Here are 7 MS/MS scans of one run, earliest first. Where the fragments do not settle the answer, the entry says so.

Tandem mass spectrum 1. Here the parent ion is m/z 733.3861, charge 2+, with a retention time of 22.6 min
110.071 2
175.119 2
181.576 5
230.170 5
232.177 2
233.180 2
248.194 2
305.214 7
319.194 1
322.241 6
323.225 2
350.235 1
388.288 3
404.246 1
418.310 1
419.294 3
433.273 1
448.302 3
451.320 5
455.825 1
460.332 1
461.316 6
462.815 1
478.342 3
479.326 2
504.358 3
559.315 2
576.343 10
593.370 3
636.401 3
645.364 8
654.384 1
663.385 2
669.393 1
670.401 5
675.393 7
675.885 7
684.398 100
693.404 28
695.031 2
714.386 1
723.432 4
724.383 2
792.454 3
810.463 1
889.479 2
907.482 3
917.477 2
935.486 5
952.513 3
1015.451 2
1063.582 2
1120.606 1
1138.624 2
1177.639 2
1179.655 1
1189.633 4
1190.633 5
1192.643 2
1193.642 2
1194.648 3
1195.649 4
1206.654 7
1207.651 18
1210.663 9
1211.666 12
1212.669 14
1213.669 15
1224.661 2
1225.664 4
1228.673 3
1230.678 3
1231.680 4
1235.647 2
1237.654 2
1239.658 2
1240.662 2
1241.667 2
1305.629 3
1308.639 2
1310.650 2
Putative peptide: (tmtpro)-RDS(ph)SGGAK(tmtpro)
Certainty: 0.95
Could also be: none close
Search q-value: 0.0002
What each peak is:
tag ion	305.21
y(1)	451.32
b(1)	461.32
b(2)-NH3	559.32
b(2)	576.34
y(4)	636.40
b(3)-H3PO4	645.36
p-H3PO4++	684.40
y(5)	723.43
p-H2O++	724.38
y(6)-H3PO4	792.45
y(7)-H3PO4	907.48
b(7)-H3PO4	917.48
b(7)	1015.45

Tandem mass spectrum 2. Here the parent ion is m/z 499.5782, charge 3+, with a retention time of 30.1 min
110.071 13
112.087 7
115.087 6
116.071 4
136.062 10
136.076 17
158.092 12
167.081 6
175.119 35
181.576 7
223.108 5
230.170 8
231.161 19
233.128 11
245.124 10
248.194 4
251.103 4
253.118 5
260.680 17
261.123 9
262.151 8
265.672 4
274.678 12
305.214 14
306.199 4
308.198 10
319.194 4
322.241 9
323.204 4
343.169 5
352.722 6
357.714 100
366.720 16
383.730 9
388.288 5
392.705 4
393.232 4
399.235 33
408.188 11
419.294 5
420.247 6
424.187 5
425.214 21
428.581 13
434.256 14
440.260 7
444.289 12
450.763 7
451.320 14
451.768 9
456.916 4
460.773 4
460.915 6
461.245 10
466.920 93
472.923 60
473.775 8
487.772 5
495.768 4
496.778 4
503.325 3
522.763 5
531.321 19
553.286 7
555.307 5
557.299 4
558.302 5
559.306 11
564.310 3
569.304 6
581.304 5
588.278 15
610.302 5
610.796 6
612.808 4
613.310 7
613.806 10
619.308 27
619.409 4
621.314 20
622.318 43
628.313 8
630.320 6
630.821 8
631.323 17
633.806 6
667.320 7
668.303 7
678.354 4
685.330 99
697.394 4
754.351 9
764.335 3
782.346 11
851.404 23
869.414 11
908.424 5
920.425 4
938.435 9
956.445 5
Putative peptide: (tmtpro)-RSPS(ph)PYYSR
Certainty: 0.95
Could also be: none close
What each peak is:
immonium R-NH3	112.09
immonium Y	136.08
y(1)-NH3	158.09
y(1)	175.12
internal YS-CO	223.11
b(1)++	231.16
internal PY-CO	233.13
y(2)-NH3	245.12
internal YS	251.10
internal PY	261.12
y(2)	262.15
b(2)-H2O++	265.67
b(2)++	274.68
tag ion	305.21
b(3)++	323.20
y(5)++	343.17
b(4)-H3PO4++	357.71
y(3)-NH3	408.19
internal PYY	424.19
y(3)	425.21
p-H3PO4+++	466.92
b(6)-H3PO4++	487.77
b(2)-NH3	531.32
b(7)-H3PO4++	569.30
y(4)	588.28
y(5)-H2O	667.32
y(5)-NH3	668.30
y(5)	685.33
y(6)-H3PO4	754.35
y(7)-H3PO4	851.40
y(8)-H3PO4	938.44

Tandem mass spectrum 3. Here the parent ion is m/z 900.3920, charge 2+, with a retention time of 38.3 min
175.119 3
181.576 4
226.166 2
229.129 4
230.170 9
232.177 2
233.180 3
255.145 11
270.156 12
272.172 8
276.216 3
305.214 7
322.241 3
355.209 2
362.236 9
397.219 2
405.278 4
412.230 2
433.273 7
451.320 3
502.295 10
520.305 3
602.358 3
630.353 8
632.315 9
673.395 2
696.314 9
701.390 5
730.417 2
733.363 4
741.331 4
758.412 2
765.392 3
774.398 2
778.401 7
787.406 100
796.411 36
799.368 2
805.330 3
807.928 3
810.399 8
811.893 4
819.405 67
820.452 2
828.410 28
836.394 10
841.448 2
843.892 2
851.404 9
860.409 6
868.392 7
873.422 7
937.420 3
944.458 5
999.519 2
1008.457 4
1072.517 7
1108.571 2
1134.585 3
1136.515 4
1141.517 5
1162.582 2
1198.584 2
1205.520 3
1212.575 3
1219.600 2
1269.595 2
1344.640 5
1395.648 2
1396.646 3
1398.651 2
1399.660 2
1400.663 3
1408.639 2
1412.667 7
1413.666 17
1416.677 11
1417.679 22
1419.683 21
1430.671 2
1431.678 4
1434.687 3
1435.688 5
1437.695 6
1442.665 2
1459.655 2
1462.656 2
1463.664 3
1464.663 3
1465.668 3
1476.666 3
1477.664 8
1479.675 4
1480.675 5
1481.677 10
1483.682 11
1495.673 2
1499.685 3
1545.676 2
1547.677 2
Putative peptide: (tmtpro)-GAS(ph)QAGM(ox)TGYGM(ox)PR
Certainty: 0.90
Could also be: none close
What each peak is:
y(1)	175.12
y(2)-NH3	255.15
y(2)	272.17
tag ion	305.21
y(3)-CH4SO	355.21
b(1)	362.24
a(2)	405.28
y(4)-CH4SO	412.23
b(2)	433.27
b(3)-H3PO4	502.30
b(4)-H3PO4	630.35
y(6)-CH4SO	632.32
y(6)	696.31
b(5)-H3PO4	701.39
y(7)-CH4SO	733.36
b(6)-H3PO4	758.41
b(5)	799.37
p-H3PO4++	851.40
p-CH4SO++	868.39
y(9)-CH4SO	937.42
y(10)-CH4SO	1008.46
y(11)-CH4SO	1136.52

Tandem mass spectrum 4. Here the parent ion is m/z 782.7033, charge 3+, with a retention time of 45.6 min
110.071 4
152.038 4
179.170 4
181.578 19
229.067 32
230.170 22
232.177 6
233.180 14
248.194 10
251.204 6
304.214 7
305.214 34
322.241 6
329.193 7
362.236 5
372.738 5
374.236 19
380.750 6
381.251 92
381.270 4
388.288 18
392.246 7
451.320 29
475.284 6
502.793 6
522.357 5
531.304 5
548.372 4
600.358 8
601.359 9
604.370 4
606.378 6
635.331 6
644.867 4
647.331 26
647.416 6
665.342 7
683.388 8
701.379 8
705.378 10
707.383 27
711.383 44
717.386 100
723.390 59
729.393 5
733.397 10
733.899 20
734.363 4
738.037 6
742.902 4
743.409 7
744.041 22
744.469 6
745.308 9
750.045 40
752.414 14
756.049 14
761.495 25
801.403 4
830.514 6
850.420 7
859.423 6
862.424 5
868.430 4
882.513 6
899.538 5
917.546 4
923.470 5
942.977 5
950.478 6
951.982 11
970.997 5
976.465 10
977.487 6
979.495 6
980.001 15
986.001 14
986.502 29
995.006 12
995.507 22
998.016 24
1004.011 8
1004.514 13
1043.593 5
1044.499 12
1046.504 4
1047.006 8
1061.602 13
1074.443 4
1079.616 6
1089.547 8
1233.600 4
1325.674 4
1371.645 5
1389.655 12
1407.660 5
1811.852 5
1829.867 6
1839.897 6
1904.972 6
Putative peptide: (tmtpro)-ST(ph)GDSQNLGSSS(ph)PGRK(tmtpro)
Certainty: 0.75
Could also be: (tmtpro)-S(ph)TGDSQNLGSSS(ph)PGRK(tmtpro) (0.15)
These differ only in where the modification sits.
What each peak is, assuming the first:
y(2)++	304.21
tag ion	305.21
y(4)-NH3++	372.74
y(4)++	381.25
b(1)	392.25
y(1)	451.32
b(2)-H3PO4	475.28
y(7)-H3PO4++	502.79
y(8)-H3PO4++	531.30
y(10)-H3PO4++	644.87
b(4)-H3PO4	647.33
y(3)-NH3	647.42
b(5)-H3PO4	734.36
y(4)-NH3	744.47
b(4)	745.31
p-H3PO4+++	750.05
y(12)-H3PO4++	752.41
y(4)	761.50
y(12)++	801.40
y(5)-H3PO4	830.51
b(6)-H3PO4	862.42
y(6)-H3PO4	917.55
b(7)-H3PO4	976.47
y(8)-H3PO4	1061.60
b(7)	1074.44
b(8)-H3PO4	1089.55
b(10)-H3PO4	1233.60

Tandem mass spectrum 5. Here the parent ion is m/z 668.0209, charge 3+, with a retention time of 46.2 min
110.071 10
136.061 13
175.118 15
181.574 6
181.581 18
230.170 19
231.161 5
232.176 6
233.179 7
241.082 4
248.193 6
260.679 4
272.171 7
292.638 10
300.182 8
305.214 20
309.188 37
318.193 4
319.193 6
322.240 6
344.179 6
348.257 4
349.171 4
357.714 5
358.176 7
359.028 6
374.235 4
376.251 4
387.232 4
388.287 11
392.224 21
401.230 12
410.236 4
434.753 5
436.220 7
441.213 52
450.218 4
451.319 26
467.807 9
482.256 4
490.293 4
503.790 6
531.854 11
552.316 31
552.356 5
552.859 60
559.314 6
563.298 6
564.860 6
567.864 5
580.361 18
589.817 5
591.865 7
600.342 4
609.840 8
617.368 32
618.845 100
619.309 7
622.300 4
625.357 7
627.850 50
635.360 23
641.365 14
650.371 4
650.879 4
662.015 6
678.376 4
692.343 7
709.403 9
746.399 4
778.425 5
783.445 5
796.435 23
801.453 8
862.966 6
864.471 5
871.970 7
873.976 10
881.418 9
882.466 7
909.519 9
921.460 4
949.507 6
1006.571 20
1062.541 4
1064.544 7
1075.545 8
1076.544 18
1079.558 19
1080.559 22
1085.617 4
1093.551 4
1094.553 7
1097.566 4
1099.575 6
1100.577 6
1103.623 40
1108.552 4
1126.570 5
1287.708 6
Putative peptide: (tmtpro)-RSS(ph)PSPPLSEEK(tmtpro)
Certainty: 0.90
Could also be: (tmtpro)-RS(ph)SPSPPLSEEK(tmtpro) (0.10)
These differ only in where the modification sits.
What each peak is, assuming the first:
b(1)++	231.16
tag ion	305.21
b(3)-H3PO4++	309.19
b(3)-H2O++	349.17
b(4)-H3PO4++	357.71
b(3)++	358.18
b(5)-H3PO4++	401.23
b(5)-H2O++	441.21
b(5)++	450.22
y(1)	451.32
y(6)++	503.79
y(7)++	552.32
y(2)	580.36
b(3)-H3PO4	617.37
p-H3PO4+++	635.36
p-H2O+++	662.02
y(3)	709.40
y(4)-H2O	778.43
y(4)	796.44
b(5)-H3PO4	801.45
b(5)-H2O	881.42
y(5)	909.52
y(6)	1006.57
y(7)-H2O	1085.62
y(7)	1103.62
y(9)	1287.71

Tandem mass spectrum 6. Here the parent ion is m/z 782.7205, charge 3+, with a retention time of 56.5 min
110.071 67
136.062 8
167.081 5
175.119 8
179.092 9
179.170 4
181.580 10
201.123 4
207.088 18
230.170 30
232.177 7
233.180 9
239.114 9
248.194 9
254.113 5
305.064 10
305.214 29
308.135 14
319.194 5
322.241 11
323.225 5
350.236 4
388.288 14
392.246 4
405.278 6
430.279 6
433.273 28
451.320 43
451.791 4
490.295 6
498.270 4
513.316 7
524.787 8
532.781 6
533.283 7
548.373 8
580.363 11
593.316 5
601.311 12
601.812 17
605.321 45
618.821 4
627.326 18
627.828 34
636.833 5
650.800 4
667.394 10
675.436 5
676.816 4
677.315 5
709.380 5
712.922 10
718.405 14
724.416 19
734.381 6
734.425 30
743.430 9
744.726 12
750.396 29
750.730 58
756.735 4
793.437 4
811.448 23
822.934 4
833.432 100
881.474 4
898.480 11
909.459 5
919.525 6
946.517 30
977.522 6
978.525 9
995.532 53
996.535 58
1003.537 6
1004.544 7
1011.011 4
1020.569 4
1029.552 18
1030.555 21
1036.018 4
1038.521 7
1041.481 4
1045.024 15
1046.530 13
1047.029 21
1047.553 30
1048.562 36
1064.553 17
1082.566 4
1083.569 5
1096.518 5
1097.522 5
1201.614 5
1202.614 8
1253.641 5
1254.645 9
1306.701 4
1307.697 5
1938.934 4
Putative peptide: (tmtpro)-QGDLDITHS(ph)PSSGSEK(tmtpro)
Certainty: 0.99
Could also be: none close
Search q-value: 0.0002
What each peak is:
immonium H	110.07
internal TH	239.11
internal HS(ph)	305.06
tag ion	305.21
a(1)	405.28
b(1)	433.27
y(1)	451.32
b(2)	490.30
y(7)++	498.27
y(8)-H3PO4++	532.78
y(8)-H3PO4++ isotope	533.28
y(2)	580.36
y(9)-H3PO4++	601.31
y(9)-H3PO4++ isotope	601.81
b(3)	605.32
b(9)-H3PO4++	627.33
y(3)	667.39
b(4)	718.41
y(4)	724.42
y(5)-H2O	793.44
y(5)	811.45
b(5)	833.43
y(6)	898.48
b(6)	946.52
y(7)-H2O	977.52
y(7)	995.53
y(7) isotope	996.54
b(7)-H2O	1029.55
b(7)-H2O isotope	1030.56
y(8)-H3PO4	1064.55
y(9)-H3PO4	1201.61
b(9)-H3PO4	1253.64

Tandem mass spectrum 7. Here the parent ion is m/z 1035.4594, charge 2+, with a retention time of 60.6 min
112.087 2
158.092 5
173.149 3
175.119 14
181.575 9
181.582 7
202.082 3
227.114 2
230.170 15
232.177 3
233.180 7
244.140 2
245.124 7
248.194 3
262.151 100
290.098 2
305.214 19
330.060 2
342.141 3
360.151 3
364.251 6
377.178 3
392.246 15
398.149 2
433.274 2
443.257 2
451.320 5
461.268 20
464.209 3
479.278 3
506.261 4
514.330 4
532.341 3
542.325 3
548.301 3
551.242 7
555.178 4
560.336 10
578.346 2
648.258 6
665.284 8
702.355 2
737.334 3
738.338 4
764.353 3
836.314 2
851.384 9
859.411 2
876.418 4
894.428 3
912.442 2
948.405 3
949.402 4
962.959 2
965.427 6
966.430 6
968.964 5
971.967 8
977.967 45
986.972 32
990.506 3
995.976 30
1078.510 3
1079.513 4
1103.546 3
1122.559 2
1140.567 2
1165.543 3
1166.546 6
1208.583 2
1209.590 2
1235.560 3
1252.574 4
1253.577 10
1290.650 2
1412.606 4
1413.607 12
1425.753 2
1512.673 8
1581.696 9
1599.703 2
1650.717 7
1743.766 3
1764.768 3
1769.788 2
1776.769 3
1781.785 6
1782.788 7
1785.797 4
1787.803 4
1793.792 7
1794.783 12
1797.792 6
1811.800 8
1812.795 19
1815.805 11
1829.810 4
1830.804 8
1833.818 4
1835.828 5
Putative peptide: (tmtpro)-SS(ph)VC(cam)SSLNSVNSSDSR
Certainty: 0.95
Could also be: none close
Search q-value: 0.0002
What each peak is:
immonium R-NH3	112.09
y(1)-NH3	158.09
y(1)	175.12
y(2)-H2O	244.14
y(2)-NH3	245.12
y(2)	262.15
internal SSD	290.10
tag ion	305.21
y(3)-NH3	360.15
a(1)	364.25
y(3)	377.18
b(1)	392.25
b(2)-H3PO4	461.27
y(4)	464.21
y(5)	551.24
b(3)-H3PO4	560.34
y(6)-NH3	648.26
y(6)	665.28
y(7)	764.35
y(8)	851.38
b(6)-H3PO4	894.43
y(9)-NH3	948.41
y(9)	965.43
y(9) isotope	966.43
y(10)	1078.51
y(11)	1165.54
b(9)-H3PO4	1208.58
b(9)-H3PO4 isotope	1209.59
y(12)-NH3	1235.56
y(12)	1252.57
y(13)	1412.61

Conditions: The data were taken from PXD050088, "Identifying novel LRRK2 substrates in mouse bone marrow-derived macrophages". Species sampled: Mus musculus. The study asks how the Parkinson's disease-linked LRRK2 G2019S variant, and a kinase-dead D1994A mutant, change LRRK2 substrate phosphorylation in mouse bone marrow-derived macrophages after lysosomal damage. Wild-type and mutant macrophages, untreated or treated with LLOMe, were compared by TMTpro 16-plex proteomics and phosphoproteomics with four replicates per condition. Conditions of this sample: material: bone marrow-derived macrophages. The proteins had been digested by trypsin. Note that the data were acquired on Orbitrap Eclipse with HCD fragmentation.